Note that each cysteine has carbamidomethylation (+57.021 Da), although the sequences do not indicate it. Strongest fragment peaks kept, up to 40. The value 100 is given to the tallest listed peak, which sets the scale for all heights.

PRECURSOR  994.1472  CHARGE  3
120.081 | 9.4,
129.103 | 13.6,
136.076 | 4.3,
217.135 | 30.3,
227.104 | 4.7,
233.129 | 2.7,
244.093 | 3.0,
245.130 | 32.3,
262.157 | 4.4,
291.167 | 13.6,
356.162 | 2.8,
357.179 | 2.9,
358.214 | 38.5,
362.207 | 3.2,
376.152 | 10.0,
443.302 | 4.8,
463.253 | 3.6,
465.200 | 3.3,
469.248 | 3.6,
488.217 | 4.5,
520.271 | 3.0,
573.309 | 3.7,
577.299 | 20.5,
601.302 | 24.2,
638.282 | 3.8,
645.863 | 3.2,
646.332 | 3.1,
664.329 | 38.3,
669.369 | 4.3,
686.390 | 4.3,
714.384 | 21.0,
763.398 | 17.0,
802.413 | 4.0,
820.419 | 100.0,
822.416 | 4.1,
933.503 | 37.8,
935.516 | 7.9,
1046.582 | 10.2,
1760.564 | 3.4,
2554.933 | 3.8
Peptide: (+42.01)-SEQTLQNHQQPNGGEPFLIGVSGGTASGK
Probability: 90%
Mods: acetylation on the N-terminus
Molecular formula: C126H198N38O46
From protein: Uridine-cytidine kinase 2 (UCK2, Q9BZX2)
Location: 5-33
Protein's organism: Homo sapiens
Order not fixed by the main ion series: S1-E15, P16-F17, S27-K29
Ions assigned:
120.081 | 9.4 = imm(F),
129.103 | 13.6 = y1-H2O,
136.076 | 4.3 = ?,
217.135 | 30.3 = int. PF-CO,
227.104 | 4.7 = int. EP,
233.129 | 2.7 = ?,
244.093 | 3.0 = int. GGE,
245.130 | 32.3 = int. PF,
262.157 | 4.4 = ?,
291.167 | 13.6 = y3,
356.162 | 2.8 = ?,
357.179 | 2.9 = ?,
358.214 | 38.5 = int. PFL,
362.207 | 3.2 = y4,
376.152 | 10.0 = ?,
443.302 | 4.8 = ?,
463.253 | 3.6 = y5,
465.200 | 3.3 = ?,
469.248 | 3.6 = ?,
488.217 | 4.5 = ?,
520.271 | 3.0 = y6,
573.309 | 3.7 = ?,
577.299 | 20.5 = y7,
601.302 | 24.2 = ?,
638.282 | 3.8 = ?,
645.863 | 3.2 = y14 2+,
646.332 | 3.1 = ?,
664.329 | 38.3 = y8,
669.369 | 4.3 = ?,
686.390 | 4.3 = ?,
714.384 | 21.0 = ?,
763.398 | 17.0 = y9,
802.413 | 4.0 = y10-H2O,
820.419 | 100.0 = y10,
822.416 | 4.1 = ?,
933.503 | 37.8 = y11,
935.516 | 7.9 = ?,
1046.582 | 10.2 = y12,
1760.564 | 3.4 = ?,
2554.933 | 3.8 = ?

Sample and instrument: The specimen is from Homo sapiens. Fragmented by HCD.